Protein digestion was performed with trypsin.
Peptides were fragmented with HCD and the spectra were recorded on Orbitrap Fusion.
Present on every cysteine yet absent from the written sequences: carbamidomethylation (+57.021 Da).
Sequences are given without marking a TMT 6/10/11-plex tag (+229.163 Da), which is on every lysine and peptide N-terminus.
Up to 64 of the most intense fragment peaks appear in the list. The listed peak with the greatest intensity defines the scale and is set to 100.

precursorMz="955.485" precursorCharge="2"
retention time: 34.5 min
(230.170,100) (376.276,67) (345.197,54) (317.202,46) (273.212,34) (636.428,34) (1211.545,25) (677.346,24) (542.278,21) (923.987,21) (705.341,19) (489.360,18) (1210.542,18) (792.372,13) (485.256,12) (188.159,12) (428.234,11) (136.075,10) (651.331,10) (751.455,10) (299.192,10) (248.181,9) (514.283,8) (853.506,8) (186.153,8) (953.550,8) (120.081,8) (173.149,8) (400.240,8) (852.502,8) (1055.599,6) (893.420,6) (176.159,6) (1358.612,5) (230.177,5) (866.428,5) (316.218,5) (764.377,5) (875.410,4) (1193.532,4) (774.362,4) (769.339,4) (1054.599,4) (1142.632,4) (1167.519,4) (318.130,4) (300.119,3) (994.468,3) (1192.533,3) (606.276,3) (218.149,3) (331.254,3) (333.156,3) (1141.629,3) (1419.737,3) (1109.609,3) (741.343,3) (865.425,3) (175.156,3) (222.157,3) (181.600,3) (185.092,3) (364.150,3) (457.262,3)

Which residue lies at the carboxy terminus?
That is lysine (K).

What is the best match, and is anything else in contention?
{"DM(+15.99)GGYSTTTDFIK": 0.99}

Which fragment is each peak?
cleaved tag = 230.170 | y1 = 376.276 | b1 = 345.197 | a1 = 317.202 | y3 = 636.428 | b10-CH4SO isotope = 1211.545 | b4-CH4SO = 542.278 | b5-CH4SO = 705.341 | y2 = 489.360 | b10-CH4SO = 1210.542 | b6-CH4SO = 792.372 | b3-CH4SO = 485.256 | b2-CH4SO = 428.234 | imm. Y = 136.075 | y4 = 751.455 | y5 isotope = 853.506 | y6 = 953.550 | imm. F = 120.081 | y5 = 852.502 | b7-CH4SO = 893.420 | b5 = 769.339 | y7 = 1054.599 | y8 isotope = 1142.632 | internal-TTD = 318.130 | internal-TTD-H2O = 300.119 | b8-CH4SO = 994.468 | b4 = 606.276 | y8 = 1141.629 | a5 = 741.343 | internal-TDF = 364.150